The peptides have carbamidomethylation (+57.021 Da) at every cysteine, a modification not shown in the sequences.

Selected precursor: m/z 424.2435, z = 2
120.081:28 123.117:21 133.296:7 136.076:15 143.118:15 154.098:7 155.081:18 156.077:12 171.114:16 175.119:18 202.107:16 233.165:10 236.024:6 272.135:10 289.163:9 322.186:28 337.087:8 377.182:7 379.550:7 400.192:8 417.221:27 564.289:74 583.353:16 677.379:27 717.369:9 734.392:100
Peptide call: LGLFQNR
Est. probability: 99%
Modified residues: none; Explained intensity: 65%; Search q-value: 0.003; Source protein: NADH-quinone oxidoreductase subunit H (nuoH, P0AFD5); Position in protein: 40-46; Precursor neutral mass: 846.472 Da; Specificity: one end was not made by the enzyme; Residues whose order the peaks leave open: none
Annotated peaks:
y1: 175.119
y2: 289.163
y3: 417.221
y4: 564.289
y5: 677.379
y6: 734.392
b2: 171.114
y2-NH3: 272.135
y3-NH3: 400.192
y6-NH3: 717.369
a2: 143.118
immonium F: 120.081

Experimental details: Species listed for the study: Escherichia coli and Saccharomyces cerevisiae. Recorded for this sample: material: recombinant Trx-Pol32 RBM (aa 248-264) fusion protein expressed in E. coli; treatment: in vitro kinase reaction with TAP-tagged Cka2. The digestion used trypsin. Note that the data were acquired on Orbitrap Exploris 480 with HCD fragmentation.